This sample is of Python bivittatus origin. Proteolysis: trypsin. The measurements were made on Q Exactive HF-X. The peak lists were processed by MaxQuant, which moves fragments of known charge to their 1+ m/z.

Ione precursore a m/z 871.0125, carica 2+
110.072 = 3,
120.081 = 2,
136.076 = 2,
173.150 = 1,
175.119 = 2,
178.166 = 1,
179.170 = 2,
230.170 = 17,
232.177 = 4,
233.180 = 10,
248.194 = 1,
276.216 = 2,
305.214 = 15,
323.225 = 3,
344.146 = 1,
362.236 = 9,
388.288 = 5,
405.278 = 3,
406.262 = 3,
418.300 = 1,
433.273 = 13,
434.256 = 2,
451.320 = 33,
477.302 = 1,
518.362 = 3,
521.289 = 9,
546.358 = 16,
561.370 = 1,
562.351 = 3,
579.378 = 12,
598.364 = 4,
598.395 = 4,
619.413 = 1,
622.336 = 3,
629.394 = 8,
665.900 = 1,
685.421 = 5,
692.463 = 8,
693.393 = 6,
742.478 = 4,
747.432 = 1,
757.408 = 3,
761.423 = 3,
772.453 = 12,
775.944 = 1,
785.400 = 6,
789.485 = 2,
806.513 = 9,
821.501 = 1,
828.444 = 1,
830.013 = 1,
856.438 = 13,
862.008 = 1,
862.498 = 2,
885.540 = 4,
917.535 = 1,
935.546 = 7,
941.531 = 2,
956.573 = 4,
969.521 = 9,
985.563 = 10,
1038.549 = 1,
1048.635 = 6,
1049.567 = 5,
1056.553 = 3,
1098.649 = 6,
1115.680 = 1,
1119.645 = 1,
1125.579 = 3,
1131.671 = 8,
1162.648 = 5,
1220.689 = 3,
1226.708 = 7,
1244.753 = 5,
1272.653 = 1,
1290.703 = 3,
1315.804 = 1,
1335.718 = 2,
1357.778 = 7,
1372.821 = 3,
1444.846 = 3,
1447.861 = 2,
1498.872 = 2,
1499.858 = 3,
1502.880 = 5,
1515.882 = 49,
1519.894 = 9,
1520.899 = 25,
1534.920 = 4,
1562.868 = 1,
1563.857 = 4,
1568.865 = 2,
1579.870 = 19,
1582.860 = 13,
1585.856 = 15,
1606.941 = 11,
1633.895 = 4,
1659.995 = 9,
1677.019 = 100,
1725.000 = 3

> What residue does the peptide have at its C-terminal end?
K, lysine.

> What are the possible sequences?
[TMTpro]-GALM[Oxidation]LENLQK[TMTpro]
Chance of being right: 99%
Runners-up: none in contention

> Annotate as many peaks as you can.
tag ion: 305.214
b1: 362.236
a2: 405.278
b2: 433.273
y1: 451.320
a3: 518.362
b3: 546.358
y2-H2O: 561.370
y2-NH3: 562.351
y2: 579.378
b4-CH4SO: 629.394
y3: 692.463
b4: 693.393
b5-CH4SO: 742.478
y4-NH3: 789.485
y4: 806.513
precursor-H2O^2+: 862.008
precursor-NH3^2+: 862.498
y5-H2O: 917.535
y5: 935.546
b7-CH4SO: 985.563
y6: 1048.635
b7: 1049.567
b8-CH4SO: 1098.649
y7-CH4SO: 1131.671
b8: 1162.648
b9-CH4SO: 1226.708
y8-CH4SO: 1244.753
b9: 1290.703